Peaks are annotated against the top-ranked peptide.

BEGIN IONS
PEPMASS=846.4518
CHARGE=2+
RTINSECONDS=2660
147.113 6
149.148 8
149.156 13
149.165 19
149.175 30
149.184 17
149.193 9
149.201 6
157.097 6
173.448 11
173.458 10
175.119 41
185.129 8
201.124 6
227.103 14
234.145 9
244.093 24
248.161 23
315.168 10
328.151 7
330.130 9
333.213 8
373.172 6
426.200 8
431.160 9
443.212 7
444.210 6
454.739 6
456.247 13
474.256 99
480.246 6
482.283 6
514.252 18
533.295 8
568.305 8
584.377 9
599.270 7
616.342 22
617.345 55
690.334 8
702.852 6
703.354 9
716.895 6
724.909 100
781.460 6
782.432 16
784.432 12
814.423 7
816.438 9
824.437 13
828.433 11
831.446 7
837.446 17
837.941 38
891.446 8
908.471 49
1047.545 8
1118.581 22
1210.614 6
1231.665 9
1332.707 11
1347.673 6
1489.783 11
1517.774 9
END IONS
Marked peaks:
175.119 → y1
482.283 → y4
908.471 → y8
454.739 → y8++
568.305 → y10++
724.909 → y13++
244.093 → b3
444.210 → b5
784.432 → b8
1210.614 → b12
1347.673 → b13
702.852 → b14++
1517.774 → b15
891.446 → y8-NH3
1047.545 → y9-NH3
1118.581 → y10-NH3
1231.665 → y11-NH3
616.342 → y11-NH3++
1332.707 → y12-NH3
426.200 → b5-H2O
1489.783 → a15
837.446 → precursor-H2O++
837.941 → precursor-NH3++
185.129 → int(IA)
201.124 → int(VT)
373.172 → int(GDVT)
703.354 → b14++ iso1
Likeliest peptide: AGDVTIARPNQSHGLR
Posterior probability: 0.99
Modifications: none
Chemical formula: C70H118N26O23
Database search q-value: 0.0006
Protein match: Cupin domain protein (pmi, D5RFS1)
Residues: 117-132
Neutral mass: 1690.889 Da

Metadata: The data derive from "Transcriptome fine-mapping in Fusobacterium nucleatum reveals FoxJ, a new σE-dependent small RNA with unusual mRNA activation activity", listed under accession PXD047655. In terms of species, the sample is from Fusobacterium nucleatum subsp. nucleatum ATCC 23726. Conditions of this sample: strain: ATCC 23726; material: cells; genome: NZ_CP028109.1. The proteins underwent trypsin digestion. Tandem mass spectra were obtained on Orbitrap Fusion by means of HCD fragmentation.